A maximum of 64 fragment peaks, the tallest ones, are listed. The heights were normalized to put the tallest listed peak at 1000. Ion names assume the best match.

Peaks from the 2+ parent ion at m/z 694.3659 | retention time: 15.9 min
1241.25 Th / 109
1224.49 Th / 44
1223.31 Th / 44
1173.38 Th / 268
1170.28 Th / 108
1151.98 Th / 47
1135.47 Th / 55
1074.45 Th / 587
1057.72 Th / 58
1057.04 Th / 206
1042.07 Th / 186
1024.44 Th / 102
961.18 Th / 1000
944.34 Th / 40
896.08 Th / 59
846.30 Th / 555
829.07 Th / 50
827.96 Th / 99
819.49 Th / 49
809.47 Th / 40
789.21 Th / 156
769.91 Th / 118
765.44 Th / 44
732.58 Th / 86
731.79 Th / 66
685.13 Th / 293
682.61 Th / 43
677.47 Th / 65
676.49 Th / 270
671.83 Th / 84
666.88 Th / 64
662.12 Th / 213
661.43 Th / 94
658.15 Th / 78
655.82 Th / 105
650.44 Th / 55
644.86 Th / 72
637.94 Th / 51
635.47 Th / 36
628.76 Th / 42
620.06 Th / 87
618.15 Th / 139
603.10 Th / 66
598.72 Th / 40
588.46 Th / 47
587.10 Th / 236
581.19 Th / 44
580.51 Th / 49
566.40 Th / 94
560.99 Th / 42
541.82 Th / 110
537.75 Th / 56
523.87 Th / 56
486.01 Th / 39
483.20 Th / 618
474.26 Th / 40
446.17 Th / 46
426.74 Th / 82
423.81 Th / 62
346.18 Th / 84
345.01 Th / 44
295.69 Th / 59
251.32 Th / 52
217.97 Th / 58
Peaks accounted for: y11 = 961.18; y12 = 1074.45; y10 = 846.30; prec-H2O^2 = 685.13; y13 = 1173.38; y13^2 = 587.10; y9 = 789.21; y7 = 618.15; b14 = 1241.25; b13 = 1170.28; b11-H2O = 1024.44; y4 = 346.18; y2 = 217.97; y12^2 = 537.75; b14-NH3 = 1224.49; b14-H2O = 1223.31; b6-H2O = 581.19; y6 = 560.99; y5 = 474.26; y11-NH3 = 944.34
Leading candidate: ITVIDGGNGSQGAAK
ID confidence: 99%
Calculated monoisotopic mass: 1386.7103 Da | Precursor error: +5.0 ppm | Bonds covered: 11 of 14 | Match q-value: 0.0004 | From protein: Flotillin (C8U37_10422, A0A2T5INH4) | Organism: Trichococcus patagoniensis | Measured neutral mass: 1386.717 Da | Residues whose order the peaks leave open: I1-T2, G7-N8, G12-A13

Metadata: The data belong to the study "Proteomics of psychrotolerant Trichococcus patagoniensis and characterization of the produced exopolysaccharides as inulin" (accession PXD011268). The sample originates from Trichococcus patagoniensis. Experimental condition: strain: DSM 18806T; material: cells; treatment: growth at 0 °C; extract: French press lysate, in-gel tryptic digest; fraction: gel slice b. The protein sample was treated with trypsin for digestion. Acquisition details: instrument LTQ Orbitrap, fragmentation CID. Fragments were measured at unit resolution, so match them within 0.5 m/z.